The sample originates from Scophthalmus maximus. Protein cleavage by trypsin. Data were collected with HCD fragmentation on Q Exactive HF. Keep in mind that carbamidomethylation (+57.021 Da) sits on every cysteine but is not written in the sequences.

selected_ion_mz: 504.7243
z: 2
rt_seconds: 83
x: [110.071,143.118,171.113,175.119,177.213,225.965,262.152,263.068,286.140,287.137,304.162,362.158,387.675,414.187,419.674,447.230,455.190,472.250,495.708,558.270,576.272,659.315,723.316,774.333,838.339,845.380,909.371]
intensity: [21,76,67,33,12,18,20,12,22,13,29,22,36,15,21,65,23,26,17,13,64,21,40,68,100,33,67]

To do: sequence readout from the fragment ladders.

Charge 2+ and m/z 504.7243 put the neutral mass of the precursor at 1007.434 Da.

y series from the C-terminal end, starting value H2O + H+ (19.018):
y1 175.119: +156.101 = R
y2 262.152: +87.033 = S
y4 447.230: +185.078 = a gap, perhaps A + N, or G + Q
y5 576.272: +129.042 = E
y6 723.316: +147.044 = M(+15.99)
y7 838.339: +115.023 = D
y8 909.371: +71.032 = A
The gap from the last y ion to the whole peptide (MH+) is 99.07, which corresponds to V

With a proton (1.007) as the starting point, the b ladder from the N-terminus reads:
b2 171.113: +170.106 = a gap, perhaps A + V, or G + L/I
b3 286.140: +115.027 = D

Reading, N- to C-terminus: VADM(+15.99)E<gap 185.078>SR (unresolved stretches are given as masses).

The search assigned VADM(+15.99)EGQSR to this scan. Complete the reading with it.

GQ weighs 185.080, for the gap of 185.078.
Total: 1007.434 Da calculated, 1007.434 Da from the precursor.

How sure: very strong
Annotation: [(838.339, "y7"), (143.118, "a2"), (171.113, "b2"), (909.371, "y8"), (447.230, "y4"), (576.272, "y5"), (723.316, "y6"), (387.675, "y7-64^2+"), (175.119, "y1"), (845.380, "y8-64"), (455.190, "y8^2+"), (362.158, "y6^2+"), (286.140, "b3"), (659.315, "y6-64"), (419.674, "y7^2+"), (262.152, "y2"), (558.270, "y5-18"), (263.068, "internal-DM(+15.99)")]